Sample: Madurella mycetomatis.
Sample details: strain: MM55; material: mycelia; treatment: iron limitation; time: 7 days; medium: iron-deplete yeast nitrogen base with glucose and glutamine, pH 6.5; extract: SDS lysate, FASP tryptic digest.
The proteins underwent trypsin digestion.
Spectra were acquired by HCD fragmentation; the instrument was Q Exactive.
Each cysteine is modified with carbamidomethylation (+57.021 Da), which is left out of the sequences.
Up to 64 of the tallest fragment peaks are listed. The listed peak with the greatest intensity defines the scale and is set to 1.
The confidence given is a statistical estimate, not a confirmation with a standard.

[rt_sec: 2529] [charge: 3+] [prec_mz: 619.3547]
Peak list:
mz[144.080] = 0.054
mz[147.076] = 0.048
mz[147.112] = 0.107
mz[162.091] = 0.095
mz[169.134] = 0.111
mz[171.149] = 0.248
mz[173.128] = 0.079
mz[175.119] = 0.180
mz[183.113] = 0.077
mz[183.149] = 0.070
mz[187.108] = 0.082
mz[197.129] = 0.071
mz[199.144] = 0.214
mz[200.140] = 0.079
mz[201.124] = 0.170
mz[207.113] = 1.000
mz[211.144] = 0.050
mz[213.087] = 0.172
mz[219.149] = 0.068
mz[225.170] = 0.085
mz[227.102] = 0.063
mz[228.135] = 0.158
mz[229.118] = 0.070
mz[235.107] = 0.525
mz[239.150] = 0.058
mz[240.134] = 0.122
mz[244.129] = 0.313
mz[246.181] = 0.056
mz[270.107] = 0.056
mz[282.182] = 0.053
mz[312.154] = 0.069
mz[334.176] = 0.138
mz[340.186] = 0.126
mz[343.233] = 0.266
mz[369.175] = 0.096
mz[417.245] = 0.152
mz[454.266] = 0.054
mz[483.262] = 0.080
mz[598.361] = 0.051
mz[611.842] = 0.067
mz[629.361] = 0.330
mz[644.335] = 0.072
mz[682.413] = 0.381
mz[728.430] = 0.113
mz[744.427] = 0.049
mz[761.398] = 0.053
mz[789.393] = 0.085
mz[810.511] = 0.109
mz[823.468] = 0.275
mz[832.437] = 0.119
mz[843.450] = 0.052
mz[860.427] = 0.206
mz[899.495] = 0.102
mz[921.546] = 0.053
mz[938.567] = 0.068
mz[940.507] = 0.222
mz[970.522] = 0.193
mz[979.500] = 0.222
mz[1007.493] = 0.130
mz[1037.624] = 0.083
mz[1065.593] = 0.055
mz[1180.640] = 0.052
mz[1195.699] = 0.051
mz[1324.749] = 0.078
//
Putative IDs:
1. SFVVVEGTVQKPLEPVK (99%)
Modified residues: none; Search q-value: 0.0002
Peak assignments: 147.112 (y1), 207.113 (a2), 235.107 (b2), 246.181 (y2), 334.176 (b3), 340.186 (int. PLE), 343.233 (y3), 454.266 (y4-H2O), 598.361 (y11^2), 682.413 (y6), 810.511 (y7), 921.546 (y8-NH3), 938.567 (y8), 1037.624 (y9), 1195.699 (y11), 1324.749 (y12)